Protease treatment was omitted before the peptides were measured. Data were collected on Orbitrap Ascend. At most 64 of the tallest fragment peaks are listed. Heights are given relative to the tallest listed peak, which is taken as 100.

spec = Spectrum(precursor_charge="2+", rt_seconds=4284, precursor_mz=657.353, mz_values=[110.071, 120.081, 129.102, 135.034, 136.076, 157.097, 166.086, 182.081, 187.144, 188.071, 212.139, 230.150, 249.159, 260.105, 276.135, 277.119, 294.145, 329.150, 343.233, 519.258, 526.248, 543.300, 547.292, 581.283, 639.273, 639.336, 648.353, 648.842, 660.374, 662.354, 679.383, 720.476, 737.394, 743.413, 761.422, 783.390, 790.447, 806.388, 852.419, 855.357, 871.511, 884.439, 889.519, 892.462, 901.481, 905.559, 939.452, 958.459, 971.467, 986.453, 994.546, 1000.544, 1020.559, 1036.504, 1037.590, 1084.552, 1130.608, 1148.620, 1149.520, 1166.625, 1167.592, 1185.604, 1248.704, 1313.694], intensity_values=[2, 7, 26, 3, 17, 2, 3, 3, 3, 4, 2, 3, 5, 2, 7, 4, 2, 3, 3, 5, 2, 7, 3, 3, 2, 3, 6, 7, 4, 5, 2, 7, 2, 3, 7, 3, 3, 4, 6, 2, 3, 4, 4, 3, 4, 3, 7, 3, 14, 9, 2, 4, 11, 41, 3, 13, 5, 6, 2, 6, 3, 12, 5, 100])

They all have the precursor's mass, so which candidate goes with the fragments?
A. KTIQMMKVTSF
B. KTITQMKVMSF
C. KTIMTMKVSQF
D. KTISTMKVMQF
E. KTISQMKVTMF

It is D, KTISTMKVMQF.

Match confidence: 0.99
Peak labels:
| m/z | ion |
|---|---|
| 1313.694 | prec |
| 971.467 | y8 |
| 1084.552 | y9 |
| 1185.604 | y10 |
| 1020.559 | b9 |
| 648.842 | prec-NH3^2+ |
| 120.081 | imm(F) |
| 276.135 | y2-H2O |
| 1148.620 | b10 |
| 662.354 | b6 |
| 1130.608 | b10-H2O |
| 889.519 | b8 |
| 277.119 | y2-NH3 |
| 884.439 | y7 |
| 343.233 | b3 |
| 1167.592 | y10-H2O |
| 230.150 | b2 |
| 790.447 | b7 |
| 871.511 | b8-H2O |
| 783.390 | y6 |
| 166.086 | y1 |
| 212.139 | b2-H2O |
| 294.145 | y2 |